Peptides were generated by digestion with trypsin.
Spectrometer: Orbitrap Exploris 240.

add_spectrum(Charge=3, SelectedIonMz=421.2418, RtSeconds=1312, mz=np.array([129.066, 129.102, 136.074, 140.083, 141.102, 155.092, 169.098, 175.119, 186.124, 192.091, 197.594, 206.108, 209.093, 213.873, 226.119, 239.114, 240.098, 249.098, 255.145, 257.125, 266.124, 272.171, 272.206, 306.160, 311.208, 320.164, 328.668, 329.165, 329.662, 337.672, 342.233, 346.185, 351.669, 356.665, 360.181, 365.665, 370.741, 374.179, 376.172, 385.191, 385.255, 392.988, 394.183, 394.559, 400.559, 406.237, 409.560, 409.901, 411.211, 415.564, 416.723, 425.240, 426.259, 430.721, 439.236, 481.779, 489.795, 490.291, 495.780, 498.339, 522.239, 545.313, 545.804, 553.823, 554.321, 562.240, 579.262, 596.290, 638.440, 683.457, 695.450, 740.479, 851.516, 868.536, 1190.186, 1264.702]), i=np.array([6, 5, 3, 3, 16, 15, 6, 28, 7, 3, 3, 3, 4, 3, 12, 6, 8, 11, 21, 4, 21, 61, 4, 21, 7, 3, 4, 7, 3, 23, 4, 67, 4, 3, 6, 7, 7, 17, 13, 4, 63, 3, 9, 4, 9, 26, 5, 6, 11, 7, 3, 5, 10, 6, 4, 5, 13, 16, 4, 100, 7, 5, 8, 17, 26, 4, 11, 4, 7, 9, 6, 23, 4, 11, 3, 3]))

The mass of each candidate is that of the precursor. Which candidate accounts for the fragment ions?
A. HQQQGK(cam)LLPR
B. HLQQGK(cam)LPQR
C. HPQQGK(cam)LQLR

The answer is A. Ion matches (b and y): 16 for A, 1 for B and 1 for C.

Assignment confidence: 0.90
Marked peaks:
- 498.339: y4
- 385.255: y3
- 272.171: y2
- 175.119: y1
- 554.321: y9-NH3^2+
- 740.479: y6
- 266.124: b2
- 255.145: y2-NH3
- 374.179: b6-NH3^2+
- 490.291: y8-NH3^2+
- 376.172: b3-H2O
- 249.098: b2-NH3
- 868.536: y7
- 579.262: b5
- 426.259: y7-NH3^2+
- 394.183: b3
- 683.457: y5
- 522.239: b4
- 370.741: y6^2+
- 415.564: precursor-NH3^3+
- 430.721: b7-NH3^2+
- 562.240: b5-NH3
- 495.780: b8^2+
- 439.236: b7^2+
- 257.125: internal QQ
- 342.233: y5^2+
- 851.516: y7-NH3
- 197.594: b3^2+